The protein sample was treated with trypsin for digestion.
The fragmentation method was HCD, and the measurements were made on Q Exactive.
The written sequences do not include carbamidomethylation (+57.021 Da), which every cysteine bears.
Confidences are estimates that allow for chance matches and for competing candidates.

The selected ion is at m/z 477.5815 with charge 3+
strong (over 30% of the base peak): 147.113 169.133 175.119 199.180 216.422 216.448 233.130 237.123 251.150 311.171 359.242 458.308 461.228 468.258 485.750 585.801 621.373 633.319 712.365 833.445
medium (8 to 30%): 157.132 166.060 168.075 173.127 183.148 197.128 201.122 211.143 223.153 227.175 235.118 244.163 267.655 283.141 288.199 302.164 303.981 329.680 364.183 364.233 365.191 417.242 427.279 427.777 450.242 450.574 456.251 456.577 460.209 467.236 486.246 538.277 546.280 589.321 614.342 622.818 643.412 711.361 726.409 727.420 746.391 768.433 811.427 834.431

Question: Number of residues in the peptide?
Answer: Residue count: 12.

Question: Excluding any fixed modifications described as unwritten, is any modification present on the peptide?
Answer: Yes, the peptide bears oxidation on M1.

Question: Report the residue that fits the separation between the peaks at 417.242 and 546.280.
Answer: Gap: 129.038 | Match: glutamate (E) | Residue mass: 129.043

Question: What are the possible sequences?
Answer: M(ox)ISIHSLSELER
P(correct): 99%

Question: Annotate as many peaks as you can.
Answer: y1 at 175.119, b2-CH4SO at 197.128, a2 at 233.130, y6-NH3 2+ at 365.191, y3 at 417.242, y8 2+ at 485.750, y4 at 546.280, y10 2+ at 585.801, y5 at 633.319, y6 at 746.391, y7 at 833.445

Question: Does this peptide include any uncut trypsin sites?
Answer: Zero missed sites.

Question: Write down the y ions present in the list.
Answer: y1, y3, y4, y5, y6, y7, y8 and y10.